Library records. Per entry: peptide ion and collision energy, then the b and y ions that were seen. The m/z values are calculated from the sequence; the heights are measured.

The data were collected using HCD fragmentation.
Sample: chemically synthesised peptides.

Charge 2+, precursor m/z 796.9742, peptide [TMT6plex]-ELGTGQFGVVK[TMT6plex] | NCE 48
359.213|100 (b1);376.276|40 (y1);472.297|22 (b2);475.344|17 (y2);529.318|19 (b3);574.413|3 (y3);630.366|9 (b4);631.434|3 (y4);
687.387|8 (b5);778.502|2 (y5);815.446|9 (b6);962.514|2 (b7);1019.536|2 (b8)

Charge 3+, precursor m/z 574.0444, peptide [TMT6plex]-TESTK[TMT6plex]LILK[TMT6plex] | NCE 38
331.218|27 (b1);376.276|100 (y1);460.260|36 (b2);489.360|73 (y2);503.303|56 (b5²⁺);536.897|15 (y5²⁺);547.292|11 (b3);559.845|83 (b6²⁺);
587.420|16 (y6²⁺);616.387|65 (b7²⁺);630.936|35 (y7²⁺);648.340|9 (b4);672.929|27 (b8²⁺);695.458|24 (y8²⁺);715.528|30 (y4);1005.598|2 (b5);
1118.682|3 (b6);1231.766|3 (b7);1389.908|2 (y8)

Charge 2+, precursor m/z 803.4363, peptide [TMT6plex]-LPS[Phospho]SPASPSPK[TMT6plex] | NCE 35
343.254|100 (b1);372.726|2 (y5²⁺);376.276|10 (y1);440.307|4 (b2);456.771|3 (y7²⁺);473.328|68 (y2);500.287|2 (y8²⁺);560.361|7 (y3);
632.313|1 (y10²⁺);657.413|52 (y4);744.445|17 (y5);815.482|3 (y6);912.535|17 (y7);999.567|6 (y8);1263.618|1 (y10)